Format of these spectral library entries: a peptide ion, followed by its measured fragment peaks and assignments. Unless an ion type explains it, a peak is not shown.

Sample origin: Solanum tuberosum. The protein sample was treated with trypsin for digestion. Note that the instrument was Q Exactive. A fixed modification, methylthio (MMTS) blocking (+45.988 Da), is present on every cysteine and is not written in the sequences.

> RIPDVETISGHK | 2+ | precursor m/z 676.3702
• 1068.572,557 "b10"
• 1040.573,125 "a10"
• 1011.550,109 "b9"
• 924.518,108 "b8"
• 896.520,96 "a8"
• 811.431,115 "b7"
• 710.383,118 "b6"
• 667.362,311 "precursor-H2O^2+"
• 589.321,125 "y11-H2O^2+"
• 482.273,309 "b4"
• 428.222,145 "y4"
• 284.171,170 "y2"
• 129.102,569 "y1-H2O"
• 112.087,111 "Imm-R-NH3"
• 110.073,1000 "Imm-H"
How sure: 99%

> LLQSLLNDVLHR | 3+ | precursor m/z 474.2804
• 1066.601,155 "y9"
• 979.566,135 "y8"
• 866.483,344 "y7"
• 849.456,49 "y7-NH3"
• 753.398,536 "y6"
• 736.373,83 "y6-NH3"
• 639.356,250 "y5"
• 589.315,26 "y10-NH3^2+"
• 588.826,215 "y10-H2O^2+"
• 533.809,37 "y9^2+"
• 524.331,339 "y4"
• 442.273,36 "b4"
• 433.746,87 "y7^2+"
• 425.263,421 "y3"
• 424.253,59 "b4-H2O"
• 408.238,37 "y3-NH3"
• 377.204,59 "y6^2+"
• 343.162,64 "internal LND"
• 314.209,39 "internal SLL"
• 312.180,313 "y2"
• 311.172,159 "y5-H2O^2+"
• 296.200,31 "internal SLL-H2O"
• 251.150,51 "internal LH"
• 242.150,112 "internal LQ"
• 230.077,48 "internal ND"
• 228.136,43 "internal LN"
• 227.175,212 "b2"
• 216.099,137 "internal QS"
• 213.137,32 "y3^2+"
• 201.124,182 "internal SL"
• 199.177,1000 "a2"
• 198.087,158 "internal QS-H2O"
• 188.103,67 "internal QS-CO"
• 175.120,477 "y1"
• 173.129,279 "internal SL-CO"
• 158.091,27 "y1-NH3"
• 112.088,38 "Imm-R-NH3"
• 110.072,138 "Imm-H"
• 101.072,323 "Imm-Q"
How sure: 99%